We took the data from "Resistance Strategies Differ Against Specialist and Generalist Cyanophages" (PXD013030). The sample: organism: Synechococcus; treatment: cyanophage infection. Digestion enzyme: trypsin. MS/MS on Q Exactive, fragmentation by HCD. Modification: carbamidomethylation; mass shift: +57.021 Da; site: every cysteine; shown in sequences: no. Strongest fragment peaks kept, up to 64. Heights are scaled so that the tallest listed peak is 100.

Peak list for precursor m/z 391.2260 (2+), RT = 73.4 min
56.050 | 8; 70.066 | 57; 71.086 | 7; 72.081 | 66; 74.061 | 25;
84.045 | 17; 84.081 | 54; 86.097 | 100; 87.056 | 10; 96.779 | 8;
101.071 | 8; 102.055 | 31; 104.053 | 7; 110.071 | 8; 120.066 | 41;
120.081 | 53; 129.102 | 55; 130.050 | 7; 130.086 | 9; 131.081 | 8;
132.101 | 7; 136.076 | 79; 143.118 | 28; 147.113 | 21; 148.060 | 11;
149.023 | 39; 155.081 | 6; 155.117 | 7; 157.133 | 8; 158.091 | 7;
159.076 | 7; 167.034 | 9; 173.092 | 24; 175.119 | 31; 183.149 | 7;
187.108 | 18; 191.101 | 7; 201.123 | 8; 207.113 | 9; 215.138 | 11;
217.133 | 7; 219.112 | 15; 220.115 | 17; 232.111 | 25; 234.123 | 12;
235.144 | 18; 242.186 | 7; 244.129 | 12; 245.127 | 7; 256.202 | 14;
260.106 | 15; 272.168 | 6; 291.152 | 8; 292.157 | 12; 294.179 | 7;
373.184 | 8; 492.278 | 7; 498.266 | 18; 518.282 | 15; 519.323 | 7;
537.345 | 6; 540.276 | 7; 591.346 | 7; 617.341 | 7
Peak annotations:
- y1, 120.07
- y2, 191.10
- y5, 540.28
- b2, 242.19
- b4, 492.28
- b5, 591.35
- y1-H2O, 102.06
- y2-H2O, 173.09
- immonium V, 72.08
- immonium T, 74.06
- immonium K-NH3, 84.08
- immonium L/I, 86.10
- immonium Y, 136.08
Possible sequences:
1. KLSYVAT, probability 0.25
Observed mass: 780.437 Da